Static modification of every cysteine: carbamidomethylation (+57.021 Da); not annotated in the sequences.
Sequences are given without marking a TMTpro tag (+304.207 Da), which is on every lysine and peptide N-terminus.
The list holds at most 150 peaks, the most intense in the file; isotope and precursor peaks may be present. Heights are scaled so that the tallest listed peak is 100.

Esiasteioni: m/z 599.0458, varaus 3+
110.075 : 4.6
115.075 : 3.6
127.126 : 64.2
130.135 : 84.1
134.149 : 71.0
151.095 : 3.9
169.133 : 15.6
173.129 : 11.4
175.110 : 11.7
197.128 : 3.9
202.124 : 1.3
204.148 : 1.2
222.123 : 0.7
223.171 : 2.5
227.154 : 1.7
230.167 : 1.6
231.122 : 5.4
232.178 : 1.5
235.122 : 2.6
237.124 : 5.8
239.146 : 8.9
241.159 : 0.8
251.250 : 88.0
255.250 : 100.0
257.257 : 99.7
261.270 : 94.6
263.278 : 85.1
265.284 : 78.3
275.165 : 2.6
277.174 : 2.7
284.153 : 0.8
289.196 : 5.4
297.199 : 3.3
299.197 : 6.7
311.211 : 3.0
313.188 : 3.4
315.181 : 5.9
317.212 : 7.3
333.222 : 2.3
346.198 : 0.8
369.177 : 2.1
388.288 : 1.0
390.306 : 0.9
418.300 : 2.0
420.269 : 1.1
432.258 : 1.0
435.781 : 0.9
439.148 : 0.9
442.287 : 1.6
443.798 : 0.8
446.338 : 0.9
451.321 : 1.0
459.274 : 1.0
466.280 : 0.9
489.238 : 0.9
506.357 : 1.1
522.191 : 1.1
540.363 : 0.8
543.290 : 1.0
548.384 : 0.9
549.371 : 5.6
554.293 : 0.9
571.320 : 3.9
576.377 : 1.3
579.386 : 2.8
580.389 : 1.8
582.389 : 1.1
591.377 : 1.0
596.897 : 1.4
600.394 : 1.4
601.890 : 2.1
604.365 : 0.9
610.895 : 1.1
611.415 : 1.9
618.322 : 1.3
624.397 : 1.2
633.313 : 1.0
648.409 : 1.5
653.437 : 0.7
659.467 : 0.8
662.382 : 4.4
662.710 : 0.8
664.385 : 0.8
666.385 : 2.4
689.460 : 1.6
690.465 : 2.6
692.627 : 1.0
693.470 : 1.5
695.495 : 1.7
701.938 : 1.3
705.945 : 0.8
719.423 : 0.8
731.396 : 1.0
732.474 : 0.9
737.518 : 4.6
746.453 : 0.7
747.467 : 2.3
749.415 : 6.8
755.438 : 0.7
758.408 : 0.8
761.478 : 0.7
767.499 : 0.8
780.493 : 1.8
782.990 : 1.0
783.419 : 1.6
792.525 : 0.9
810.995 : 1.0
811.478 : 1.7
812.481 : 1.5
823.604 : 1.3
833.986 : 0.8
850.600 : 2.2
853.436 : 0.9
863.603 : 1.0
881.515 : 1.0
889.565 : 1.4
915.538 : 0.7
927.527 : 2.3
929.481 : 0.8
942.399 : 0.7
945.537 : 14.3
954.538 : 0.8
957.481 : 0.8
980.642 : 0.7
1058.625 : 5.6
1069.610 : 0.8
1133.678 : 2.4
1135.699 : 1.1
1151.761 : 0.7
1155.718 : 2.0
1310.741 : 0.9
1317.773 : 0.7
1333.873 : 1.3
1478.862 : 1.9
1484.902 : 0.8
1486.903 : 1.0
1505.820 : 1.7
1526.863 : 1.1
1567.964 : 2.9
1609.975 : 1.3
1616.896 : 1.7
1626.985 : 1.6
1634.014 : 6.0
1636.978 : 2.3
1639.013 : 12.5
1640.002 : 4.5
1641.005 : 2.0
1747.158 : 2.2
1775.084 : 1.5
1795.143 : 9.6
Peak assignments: y6 at 662.382, y7 at 749.415, y9 at 945.537, y10 at 1058.625, b1 at 737.518, b2 at 850.600, b6(2+) at 610.895, b7 at 1333.873, b9(2+) at 767.499, y7-H2O at 731.396, y9-H2O at 927.527, b6-H2O(2+) at 601.890, tag reporter at 127.126, tag reporter at 130.135, tag reporter at 134.149
Likeliest peptide: KLPVSSLSISR - highly likely
Modified residues: only the fixed ones
Calculated mass: 1794.1224 Da
Matched intensity: 24%

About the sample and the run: In terms of species, the sample is from Cricetulus griseus. The digestion used trypsin. MS instrument: timsTOF Pro.